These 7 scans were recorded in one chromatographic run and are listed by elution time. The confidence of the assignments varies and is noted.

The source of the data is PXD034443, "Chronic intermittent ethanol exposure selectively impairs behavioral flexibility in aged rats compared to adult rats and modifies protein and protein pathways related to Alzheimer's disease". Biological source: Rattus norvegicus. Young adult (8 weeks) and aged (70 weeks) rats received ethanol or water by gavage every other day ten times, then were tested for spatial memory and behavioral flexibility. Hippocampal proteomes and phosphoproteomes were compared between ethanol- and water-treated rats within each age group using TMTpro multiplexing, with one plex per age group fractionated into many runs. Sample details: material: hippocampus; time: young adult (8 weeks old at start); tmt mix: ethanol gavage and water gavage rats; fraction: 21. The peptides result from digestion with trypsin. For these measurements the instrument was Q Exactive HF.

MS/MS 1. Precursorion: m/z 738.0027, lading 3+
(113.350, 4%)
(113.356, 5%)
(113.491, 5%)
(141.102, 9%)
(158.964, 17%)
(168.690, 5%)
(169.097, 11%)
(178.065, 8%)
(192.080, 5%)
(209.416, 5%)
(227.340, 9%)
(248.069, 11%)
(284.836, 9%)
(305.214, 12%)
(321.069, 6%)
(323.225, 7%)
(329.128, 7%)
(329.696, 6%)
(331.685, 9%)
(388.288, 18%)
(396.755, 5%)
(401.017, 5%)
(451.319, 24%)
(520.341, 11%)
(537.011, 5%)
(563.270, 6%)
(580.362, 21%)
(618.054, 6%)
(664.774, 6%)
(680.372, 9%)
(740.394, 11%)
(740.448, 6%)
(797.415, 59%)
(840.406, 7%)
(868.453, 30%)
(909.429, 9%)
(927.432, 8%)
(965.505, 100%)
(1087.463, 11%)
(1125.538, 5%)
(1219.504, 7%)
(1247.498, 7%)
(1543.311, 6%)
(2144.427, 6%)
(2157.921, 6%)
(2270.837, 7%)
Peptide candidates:
- K[TMTpro]SC[Carbamidomethyl]C[Carbamidomethyl]SC[Carbamidomethyl]C[Carbamidomethyl]PAGC[Carbamidomethyl]EK[TMTpro] (90%)
- [TMTpro]-KSC[Carbamidomethyl]C[Carbamidomethyl]SC[Carbamidomethyl]C[Carbamidomethyl]PAGC[Carbamidomethyl]EK[TMTpro] (5%)
Localization is not certain.
Mass error: +0.1 ppm
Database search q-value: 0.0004
Observed mass: 2210.986 Da
Order not shown by the fragments: K1-S2
What each peak is (first sequence):
(113.350, 4%) [n/a]
(113.356, 5%) [n/a]
(113.491, 5%) [n/a]
(141.102, 9%) [internal-PA-CO]
(158.964, 17%) [n/a]
(168.690, 5%) [n/a]
(169.097, 11%) [internal-PA]
(178.065, 8%) [n/a]
(192.080, 5%) [n/a]
(209.416, 5%) [n/a]
(227.340, 9%) [n/a]
(248.069, 11%) [internal-SC[Carbamidomethyl]]
(284.836, 9%) [n/a]
(305.214, 12%) [whole tag]
(321.069, 6%) [internal-C[Carbamidomethyl]C[Carbamidomethyl]]
(323.225, 7%) [n/a]
(329.128, 7%) [internal-C[Carbamidomethyl]PA]
(329.696, 6%) [n/a]
(331.685, 9%) [b3-H2O(2+)]
(388.288, 18%) [n/a]
(396.755, 5%) [n/a]
(401.017, 5%) [n/a]
(451.319, 24%) [y1]
(520.341, 11%) [b2]
(537.011, 5%) [n/a]
(563.270, 6%) [y7(2+)]
(580.362, 21%) [y2]
(618.054, 6%) [n/a]
(664.774, 6%) [n/a]
(680.372, 9%) [b3]
(740.394, 11%) [y3]
(740.448, 6%) [n/a]
(797.415, 59%) [y4]
(840.406, 7%) [b4]
(868.453, 30%) [y5]
(909.429, 9%) [b5-H2O]
(927.432, 8%) [b5]
(965.505, 100%) [y6]
(1087.463, 11%) [b6]
(1125.538, 5%) [y7]
(1219.504, 7%) [a7]
(1247.498, 7%) [b7]
(1543.311, 6%) [n/a]
(2144.427, 6%) [n/a]
(2157.921, 6%) [n/a]
(2270.837, 7%) [n/a]

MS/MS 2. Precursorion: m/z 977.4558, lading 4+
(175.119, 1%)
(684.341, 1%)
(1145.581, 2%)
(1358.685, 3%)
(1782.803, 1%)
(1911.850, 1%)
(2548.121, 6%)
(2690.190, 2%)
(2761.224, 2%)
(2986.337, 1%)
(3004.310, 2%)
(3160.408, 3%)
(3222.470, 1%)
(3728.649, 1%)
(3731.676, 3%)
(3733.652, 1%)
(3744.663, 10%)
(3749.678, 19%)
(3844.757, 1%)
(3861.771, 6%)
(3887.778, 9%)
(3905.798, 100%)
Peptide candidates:
- [TMTpro]-QTPDRPTEEPGPQEEEGETAGEAPQVHHAATER with a sodium ion in place of a proton (+21.982 Da) (unlocalised) (40%)
Observed mass: 3905.794 Da
What each peak is:
(175.119, 1%) [y1]
(684.341, 1%) [y6]
(1145.581, 2%) [y10]
(1358.685, 3%) [b9]
(1782.803, 1%) [y17]
(1911.850, 1%) [y18]
(2548.121, 6%) [n/a]
(2690.190, 2%) [n/a]
(2761.224, 2%) [n/a]
(2986.337, 1%) [n/a]
(3004.310, 2%) [n/a]
(3160.408, 3%) [n/a]
(3222.470, 1%) [n/a]
(3728.649, 1%) [n/a]
(3731.676, 3%) [n/a]
(3733.652, 1%) [n/a]
(3744.663, 10%) [n/a]
(3749.678, 19%) [n/a]
(3844.757, 1%) [n/a]
(3861.771, 6%) [n/a]
(3887.778, 9%) [n/a]
(3905.798, 100%) [n/a]

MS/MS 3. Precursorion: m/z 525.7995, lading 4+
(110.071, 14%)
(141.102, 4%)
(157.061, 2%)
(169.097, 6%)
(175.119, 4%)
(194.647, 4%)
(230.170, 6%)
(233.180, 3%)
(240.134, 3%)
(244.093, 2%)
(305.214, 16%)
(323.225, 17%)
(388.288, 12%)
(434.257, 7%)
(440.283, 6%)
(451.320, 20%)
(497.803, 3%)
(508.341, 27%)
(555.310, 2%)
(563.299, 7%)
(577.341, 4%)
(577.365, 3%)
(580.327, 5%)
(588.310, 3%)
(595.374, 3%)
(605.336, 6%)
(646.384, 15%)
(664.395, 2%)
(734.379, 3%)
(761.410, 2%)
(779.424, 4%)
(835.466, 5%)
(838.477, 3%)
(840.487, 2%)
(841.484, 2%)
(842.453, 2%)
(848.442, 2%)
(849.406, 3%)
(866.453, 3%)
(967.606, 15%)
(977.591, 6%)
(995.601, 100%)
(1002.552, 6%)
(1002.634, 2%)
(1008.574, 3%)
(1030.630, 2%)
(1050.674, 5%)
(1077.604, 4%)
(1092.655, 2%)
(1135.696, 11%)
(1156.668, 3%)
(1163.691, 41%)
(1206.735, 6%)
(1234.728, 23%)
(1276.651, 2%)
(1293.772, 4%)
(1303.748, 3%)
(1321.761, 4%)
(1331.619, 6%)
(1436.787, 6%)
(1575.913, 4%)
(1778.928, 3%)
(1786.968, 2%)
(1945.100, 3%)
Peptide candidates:
- [TMTpro]-EEK[TMTpro]PAASDS[Dehydrated]SGK[TMTpro] (75%)
- [TMTpro]-EEK[TMTpro]PAASDSS[Dehydrated]GK[TMTpro] (10%)
Localization is not certain.
Observed mass: 2099.169 Da
What each peak is (first sequence):
(110.071, 14%) [n/a]
(141.102, 4%) [internal-PA-CO]
(157.061, 2%) [internal-S[Dehydrated]S]
(169.097, 6%) [internal-PA]
(175.119, 4%) [n/a]
(194.647, 4%) [n/a]
(230.170, 6%) [n/a]
(233.180, 3%) [n/a]
(240.134, 3%) [internal-PAA]
(244.093, 2%) [n/a]
(305.214, 16%) [whole tag]
(323.225, 17%) [n/a]
(388.288, 12%) [n/a]
(434.257, 7%) [b1]
(440.283, 6%) [n/a]
(451.320, 20%) [y1]
(497.803, 3%) [n/a]
(508.341, 27%) [y2]
(555.310, 2%) [n/a]
(563.299, 7%) [b2]
(577.341, 4%) [n/a]
(577.365, 3%) [y3-H2O]
(580.327, 5%) [n/a]
(588.310, 3%) [n/a]
(595.374, 3%) [y3]
(605.336, 6%) [n/a]
(646.384, 15%) [y4-H2O]
(664.395, 2%) [y4]
(734.379, 3%) [n/a]
(761.410, 2%) [y5-H2O]
(779.424, 4%) [y5]
(835.466, 5%) [n/a]
(838.477, 3%) [n/a]
(840.487, 2%) [n/a]
(841.484, 2%) [n/a]
(842.453, 2%) [n/a]
(848.442, 2%) [y6-H2O]
(849.406, 3%) [n/a]
(866.453, 3%) [y6]
(967.606, 15%) [a3]
(977.591, 6%) [b3-H2O]
(995.601, 100%) [b3]
(1002.552, 6%) [n/a]
(1002.634, 2%) [n/a]
(1008.574, 3%) [n/a]
(1030.630, 2%) [n/a]
(1050.674, 5%) [n/a]
(1077.604, 4%) [n/a]
(1092.655, 2%) [b4]
(1135.696, 11%) [a5]
(1156.668, 3%) [n/a]
(1163.691, 41%) [b5]
(1206.735, 6%) [a6]
(1234.728, 23%) [b6]
(1276.651, 2%) [n/a]
(1293.772, 4%) [a7]
(1303.748, 3%) [b7-H2O]
(1321.761, 4%) [b7]
(1331.619, 6%) [n/a]
(1436.787, 6%) [b8]
(1575.913, 4%) [n/a]
(1778.928, 3%) [n/a]
(1786.968, 2%) [n/a]
(1945.100, 3%) [n/a]

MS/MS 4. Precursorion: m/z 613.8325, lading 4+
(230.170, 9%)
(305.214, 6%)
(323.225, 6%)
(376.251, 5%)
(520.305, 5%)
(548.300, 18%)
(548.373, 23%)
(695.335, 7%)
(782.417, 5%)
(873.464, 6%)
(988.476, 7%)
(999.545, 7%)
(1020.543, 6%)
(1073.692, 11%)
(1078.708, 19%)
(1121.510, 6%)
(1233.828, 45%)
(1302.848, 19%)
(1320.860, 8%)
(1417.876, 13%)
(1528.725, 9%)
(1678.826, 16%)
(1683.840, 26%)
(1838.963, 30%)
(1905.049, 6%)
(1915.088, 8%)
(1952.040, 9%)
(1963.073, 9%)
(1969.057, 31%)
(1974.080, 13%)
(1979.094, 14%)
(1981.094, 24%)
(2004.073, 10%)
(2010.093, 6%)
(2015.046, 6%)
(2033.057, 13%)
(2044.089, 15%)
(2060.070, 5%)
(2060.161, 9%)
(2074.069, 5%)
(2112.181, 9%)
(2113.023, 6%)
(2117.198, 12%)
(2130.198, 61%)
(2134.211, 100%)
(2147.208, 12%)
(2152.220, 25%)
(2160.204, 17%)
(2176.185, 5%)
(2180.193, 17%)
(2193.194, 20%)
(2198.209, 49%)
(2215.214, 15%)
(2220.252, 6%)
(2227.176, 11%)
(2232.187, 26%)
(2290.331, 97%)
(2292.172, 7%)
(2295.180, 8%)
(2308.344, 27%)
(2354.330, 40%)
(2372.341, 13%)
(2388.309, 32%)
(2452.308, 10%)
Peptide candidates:
- [TMTpro]-AGDM[Oxidation]LEDS[Phospho]PK[TMTpro]RPK[TMTpro] (80%)
Observed mass: 2451.301 Da
What each peak is:
(230.170, 9%) [n/a]
(305.214, 6%) [whole tag]
(323.225, 6%) [n/a]
(376.251, 5%) [b1]
(520.305, 5%) [a3]
(548.300, 18%) [b3]
(548.373, 23%) [y2]
(695.335, 7%) [b4]
(782.417, 5%) [n/a]
(873.464, 6%) [b6-CH4SO]
(988.476, 7%) [n/a]
(999.545, 7%) [n/a]
(1020.543, 6%) [n/a]
(1073.692, 11%) [n/a]
(1078.708, 19%) [n/a]
(1121.510, 6%) [b8-H3PO4]
(1233.828, 45%) [y5]
(1302.848, 19%) [y6-H3PO4]
(1320.860, 8%) [n/a]
(1417.876, 13%) [y7-H3PO4]
(1528.725, 9%) [n/a]
(1678.826, 16%) [n/a]
(1683.840, 26%) [n/a]
(1838.963, 30%) [n/a]
(1905.049, 6%) [n/a]
(1915.088, 8%) [n/a]
(1952.040, 9%) [n/a]
(1963.073, 9%) [n/a]
(1969.057, 31%) [n/a]
(1974.080, 13%) [n/a]
(1979.094, 14%) [y12-H3PO4]
(1981.094, 24%) [n/a]
(2004.073, 10%) [n/a]
(2010.093, 6%) [n/a]
(2015.046, 6%) [n/a]
(2033.057, 13%) [n/a]
(2044.089, 15%) [n/a]
(2060.070, 5%) [n/a]
(2060.161, 9%) [n/a]
(2074.069, 5%) [n/a]
(2112.181, 9%) [n/a]
(2113.023, 6%) [n/a]
(2117.198, 12%) [n/a]
(2130.198, 61%) [n/a]
(2134.211, 100%) [n/a]
(2147.208, 12%) [n/a]
(2152.220, 25%) [n/a]
(2160.204, 17%) [n/a]
(2176.185, 5%) [n/a]
(2180.193, 17%) [n/a]
(2193.194, 20%) [n/a]
(2198.209, 49%) [n/a]
(2215.214, 15%) [n/a]
(2220.252, 6%) [n/a]
(2227.176, 11%) [n/a]
(2232.187, 26%) [n/a]
(2290.331, 97%) [n/a]
(2292.172, 7%) [n/a]
(2295.180, 8%) [n/a]
(2308.344, 27%) [n/a]
(2354.330, 40%) [n/a]
(2372.341, 13%) [n/a]
(2388.309, 32%) [n/a]
(2452.308, 10%) [precursor]

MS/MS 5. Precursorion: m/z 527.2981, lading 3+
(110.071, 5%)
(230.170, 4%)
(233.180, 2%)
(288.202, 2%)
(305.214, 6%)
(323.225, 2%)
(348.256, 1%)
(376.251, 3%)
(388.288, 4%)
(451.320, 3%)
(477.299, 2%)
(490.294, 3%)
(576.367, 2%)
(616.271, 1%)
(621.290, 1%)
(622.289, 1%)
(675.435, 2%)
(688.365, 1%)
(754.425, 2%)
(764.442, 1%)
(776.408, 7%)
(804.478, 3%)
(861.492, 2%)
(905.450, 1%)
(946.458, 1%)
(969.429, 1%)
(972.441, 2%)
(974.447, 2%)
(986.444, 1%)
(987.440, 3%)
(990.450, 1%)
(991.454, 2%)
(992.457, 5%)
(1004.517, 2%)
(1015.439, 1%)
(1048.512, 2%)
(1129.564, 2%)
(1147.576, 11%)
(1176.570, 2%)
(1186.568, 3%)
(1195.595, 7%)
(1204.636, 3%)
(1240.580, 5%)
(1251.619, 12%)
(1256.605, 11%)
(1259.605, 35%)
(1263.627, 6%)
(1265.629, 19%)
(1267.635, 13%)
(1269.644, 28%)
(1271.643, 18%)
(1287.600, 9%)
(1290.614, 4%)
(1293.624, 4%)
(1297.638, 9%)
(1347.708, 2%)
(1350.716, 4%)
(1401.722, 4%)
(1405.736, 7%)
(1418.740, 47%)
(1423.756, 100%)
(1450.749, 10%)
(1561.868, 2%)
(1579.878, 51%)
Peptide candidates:
- [TMTpro]-ATVVESSEK[TMTpro] and a sodium ion in place of a proton (+21.982 Da), position not fixed by the fragments (40%)
Observed mass: 1578.872 Da
What each peak is:
(110.071, 5%) [n/a]
(230.170, 4%) [n/a]
(233.180, 2%) [n/a]
(288.202, 2%) [n/a]
(305.214, 6%) [whole tag]
(323.225, 2%) [n/a]
(348.256, 1%) [a1]
(376.251, 3%) [b1]
(388.288, 4%) [n/a]
(451.320, 3%) [y1]
(477.299, 2%) [b2]
(490.294, 3%) [n/a]
(576.367, 2%) [b3]
(616.271, 1%) [n/a]
(621.290, 1%) [n/a]
(622.289, 1%) [n/a]
(675.435, 2%) [b4]
(688.365, 1%) [n/a]
(754.425, 2%) [y4]
(764.442, 1%) [n/a]
(776.408, 7%) [n/a]
(804.478, 3%) [n/a]
(861.492, 2%) [n/a]
(905.450, 1%) [y5]
(946.458, 1%) [n/a]
(969.429, 1%) [n/a]
(972.441, 2%) [n/a]
(974.447, 2%) [n/a]
(986.444, 1%) [n/a]
(987.440, 3%) [n/a]
(990.450, 1%) [n/a]
(991.454, 2%) [n/a]
(992.457, 5%) [n/a]
(1004.517, 2%) [y6]
(1015.439, 1%) [n/a]
(1048.512, 2%) [n/a]
(1129.564, 2%) [b8]
(1147.576, 11%) [n/a]
(1176.570, 2%) [n/a]
(1186.568, 3%) [n/a]
(1195.595, 7%) [n/a]
(1204.636, 3%) [y8]
(1240.580, 5%) [n/a]
(1251.619, 12%) [n/a]
(1256.605, 11%) [n/a]
(1259.605, 35%) [n/a]
(1263.627, 6%) [n/a]
(1265.629, 19%) [n/a]
(1267.635, 13%) [n/a]
(1269.644, 28%) [n/a]
(1271.643, 18%) [n/a]
(1287.600, 9%) [n/a]
(1290.614, 4%) [n/a]
(1293.624, 4%) [n/a]
(1297.638, 9%) [n/a]
(1347.708, 2%) [n/a]
(1350.716, 4%) [n/a]
(1401.722, 4%) [n/a]
(1405.736, 7%) [n/a]
(1418.740, 47%) [n/a]
(1423.756, 100%) [n/a]
(1450.749, 10%) [n/a]
(1561.868, 2%) [n/a]
(1579.878, 51%) [precursor]

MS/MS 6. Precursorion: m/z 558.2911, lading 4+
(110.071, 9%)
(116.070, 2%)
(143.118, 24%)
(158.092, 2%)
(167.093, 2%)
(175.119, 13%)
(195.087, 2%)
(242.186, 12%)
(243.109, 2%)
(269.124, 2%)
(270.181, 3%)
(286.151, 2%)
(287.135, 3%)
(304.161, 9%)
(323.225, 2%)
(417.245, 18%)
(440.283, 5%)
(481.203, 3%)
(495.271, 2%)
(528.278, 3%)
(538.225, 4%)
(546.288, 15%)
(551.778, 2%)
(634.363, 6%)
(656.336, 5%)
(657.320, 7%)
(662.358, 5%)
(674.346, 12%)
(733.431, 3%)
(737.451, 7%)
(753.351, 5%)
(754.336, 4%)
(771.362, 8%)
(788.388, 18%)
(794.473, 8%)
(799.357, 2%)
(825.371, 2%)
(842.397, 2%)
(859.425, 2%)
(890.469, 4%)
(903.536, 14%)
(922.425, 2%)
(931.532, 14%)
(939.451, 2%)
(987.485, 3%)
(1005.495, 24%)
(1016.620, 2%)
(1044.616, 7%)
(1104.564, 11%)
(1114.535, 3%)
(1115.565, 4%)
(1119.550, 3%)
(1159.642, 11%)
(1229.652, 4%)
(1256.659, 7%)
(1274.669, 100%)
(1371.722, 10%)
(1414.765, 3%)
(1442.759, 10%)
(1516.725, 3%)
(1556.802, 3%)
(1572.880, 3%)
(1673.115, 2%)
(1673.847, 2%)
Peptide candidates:
- [TMTpro]-IVYGH[Carbamidomethyl]LDDPANQEIER (25%)
Observed mass: 2229.135 Da
What each peak is:
(110.071, 9%) [H immonium]
(116.070, 2%) [n/a]
(143.118, 24%) [n/a]
(158.092, 2%) [y1-NH3]
(167.093, 2%) [n/a]
(175.119, 13%) [y1]
(195.087, 2%) [n/a]
(242.186, 12%) [n/a]
(243.109, 2%) [internal-NQ]
(269.124, 2%) [n/a]
(270.181, 3%) [n/a]
(286.151, 2%) [y2-H2O]
(287.135, 3%) [y2-NH3]
(304.161, 9%) [y2]
(323.225, 2%) [n/a]
(417.245, 18%) [y3]
(440.283, 5%) [n/a]
(481.203, 3%) [n/a]
(495.271, 2%) [n/a]
(528.278, 3%) [y4-H2O]
(538.225, 4%) [internal-H[Carbamidomethyl]LDD]
(546.288, 15%) [y4]
(551.778, 2%) [n/a]
(634.363, 6%) [n/a]
(656.336, 5%) [y5-H2O]
(657.320, 7%) [y5-NH3]
(662.358, 5%) [n/a]
(674.346, 12%) [y5]
(733.431, 3%) [n/a]
(737.451, 7%) [b4]
(753.351, 5%) [n/a]
(754.336, 4%) [n/a]
(771.362, 8%) [y6-NH3]
(788.388, 18%) [y6]
(794.473, 8%) [n/a]
(799.357, 2%) [n/a]
(825.371, 2%) [n/a]
(842.397, 2%) [y7-NH3]
(859.425, 2%) [y7]
(890.469, 4%) [n/a]
(903.536, 14%) [a5]
(922.425, 2%) [n/a]
(931.532, 14%) [b5]
(939.451, 2%) [y8-NH3]
(987.485, 3%) [n/a]
(1005.495, 24%) [n/a]
(1016.620, 2%) [a6]
(1044.616, 7%) [b6]
(1104.564, 11%) [n/a]
(1114.535, 3%) [n/a]
(1115.565, 4%) [n/a]
(1119.550, 3%) [n/a]
(1159.642, 11%) [b7]
(1229.652, 4%) [n/a]
(1256.659, 7%) [b8-H2O]
(1274.669, 100%) [b8]
(1371.722, 10%) [b9]
(1414.765, 3%) [a10]
(1442.759, 10%) [b10]
(1516.725, 3%) [n/a]
(1556.802, 3%) [b11]
(1572.880, 3%) [n/a]
(1673.115, 2%) [n/a]
(1673.847, 2%) [n/a]

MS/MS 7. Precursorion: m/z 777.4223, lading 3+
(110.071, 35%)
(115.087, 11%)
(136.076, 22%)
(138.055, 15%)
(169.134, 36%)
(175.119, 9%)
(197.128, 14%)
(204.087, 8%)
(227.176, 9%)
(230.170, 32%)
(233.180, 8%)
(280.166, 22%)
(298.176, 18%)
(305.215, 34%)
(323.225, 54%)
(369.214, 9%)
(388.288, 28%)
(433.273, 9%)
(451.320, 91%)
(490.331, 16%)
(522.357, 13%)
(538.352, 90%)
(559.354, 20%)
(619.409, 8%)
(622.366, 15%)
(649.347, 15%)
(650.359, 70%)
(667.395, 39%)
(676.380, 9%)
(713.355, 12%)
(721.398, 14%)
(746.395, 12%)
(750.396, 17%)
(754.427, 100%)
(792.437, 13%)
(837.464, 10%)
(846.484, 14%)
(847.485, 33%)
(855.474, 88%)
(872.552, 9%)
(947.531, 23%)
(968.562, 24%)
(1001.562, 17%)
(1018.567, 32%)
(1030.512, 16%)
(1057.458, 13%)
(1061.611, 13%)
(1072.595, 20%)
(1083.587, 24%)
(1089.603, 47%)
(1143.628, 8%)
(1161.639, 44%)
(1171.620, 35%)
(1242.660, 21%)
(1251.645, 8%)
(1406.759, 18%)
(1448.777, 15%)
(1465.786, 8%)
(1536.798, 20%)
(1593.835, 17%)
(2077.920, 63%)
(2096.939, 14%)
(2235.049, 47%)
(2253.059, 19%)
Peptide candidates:
- K[TMTpro]GC[Carbamidomethyl]PVTAAASDLTSESK[TMTpro] (98%)
Mass error: +0.3 ppm
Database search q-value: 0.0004
Observed mass: 2329.245 Da
Order not shown by the fragments: K1-G2, P4-V5, A9-S10
What each peak is:
(110.071, 35%) [n/a]
(115.087, 11%) [n/a]
(136.076, 22%) [n/a]
(138.055, 15%) [n/a]
(169.134, 36%) [internal-PV-CO]
(175.119, 9%) [n/a]
(197.128, 14%) [internal-PV]
(204.087, 8%) [n/a]
(227.176, 9%) [n/a]
(230.170, 32%) [n/a]
(233.180, 8%) [n/a]
(280.166, 22%) [internal-PVT-H2O]
(298.176, 18%) [internal-PVT]
(305.215, 34%) [whole tag]
(323.225, 54%) [n/a]
(369.214, 9%) [internal-PVTA]
(388.288, 28%) [n/a]
(433.273, 9%) [n/a]
(451.320, 91%) [y1]
(490.331, 16%) [b2]
(522.357, 13%) [n/a]
(538.352, 90%) [y2]
(559.354, 20%) [n/a]
(619.409, 8%) [n/a]
(622.366, 15%) [a3]
(649.347, 15%) [n/a]
(650.359, 70%) [b3]
(667.395, 39%) [y3]
(676.380, 9%) [n/a]
(713.355, 12%) [n/a]
(721.398, 14%) [n/a]
(746.395, 12%) [n/a]
(750.396, 17%) [n/a]
(754.427, 100%) [y4]
(792.437, 13%) [n/a]
(837.464, 10%) [y5-H2O]
(846.484, 14%) [b5]
(847.485, 33%) [n/a]
(855.474, 88%) [y5]
(872.552, 9%) [n/a]
(947.531, 23%) [b6]
(968.562, 24%) [y6]
(1001.562, 17%) [n/a]
(1018.567, 32%) [b7]
(1030.512, 16%) [n/a]
(1057.458, 13%) [n/a]
(1061.611, 13%) [a8]
(1072.595, 20%) [n/a]
(1083.587, 24%) [y7]
(1089.603, 47%) [b8]
(1143.628, 8%) [n/a]
(1161.639, 44%) [n/a]
(1171.620, 35%) [n/a]
(1242.660, 21%) [n/a]
(1251.645, 8%) [n/a]
(1406.759, 18%) [n/a]
(1448.777, 15%) [n/a]
(1465.786, 8%) [n/a]
(1536.798, 20%) [n/a]
(1593.835, 17%) [n/a]
(2077.920, 63%) [n/a]
(2096.939, 14%) [n/a]
(2235.049, 47%) [n/a]
(2253.059, 19%) [n/a]